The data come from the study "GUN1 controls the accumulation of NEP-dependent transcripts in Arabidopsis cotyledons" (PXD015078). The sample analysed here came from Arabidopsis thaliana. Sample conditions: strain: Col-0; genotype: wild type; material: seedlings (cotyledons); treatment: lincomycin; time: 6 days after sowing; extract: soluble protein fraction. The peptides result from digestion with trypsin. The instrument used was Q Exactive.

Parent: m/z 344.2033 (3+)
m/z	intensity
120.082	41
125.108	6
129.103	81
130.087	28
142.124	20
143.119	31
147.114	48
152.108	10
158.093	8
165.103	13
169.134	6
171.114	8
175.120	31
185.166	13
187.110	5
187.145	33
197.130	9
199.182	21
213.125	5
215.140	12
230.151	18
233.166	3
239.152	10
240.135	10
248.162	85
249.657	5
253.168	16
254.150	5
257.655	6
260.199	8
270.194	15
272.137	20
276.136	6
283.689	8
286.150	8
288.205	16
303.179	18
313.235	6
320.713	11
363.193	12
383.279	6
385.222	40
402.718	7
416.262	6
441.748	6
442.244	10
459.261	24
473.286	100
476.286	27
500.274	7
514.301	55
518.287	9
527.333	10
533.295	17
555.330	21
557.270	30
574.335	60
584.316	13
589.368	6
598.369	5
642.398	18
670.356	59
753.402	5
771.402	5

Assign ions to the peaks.
147.114,y1
248.162,y2
363.193,y3
533.295,y5
402.718,y7++
459.261,y8++
383.279,b3
249.657,b4++
555.330,b5
129.103,y1-H2O
130.087,y1-NH3
230.151,y2-H2O
199.182,a2
527.333,a5
385.222,internal IRN(deam)
442.244,internal IRN(deam)G

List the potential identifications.
LIRN(deam)GLDTK - very high, 99%

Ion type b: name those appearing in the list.
b3, b4 and b5.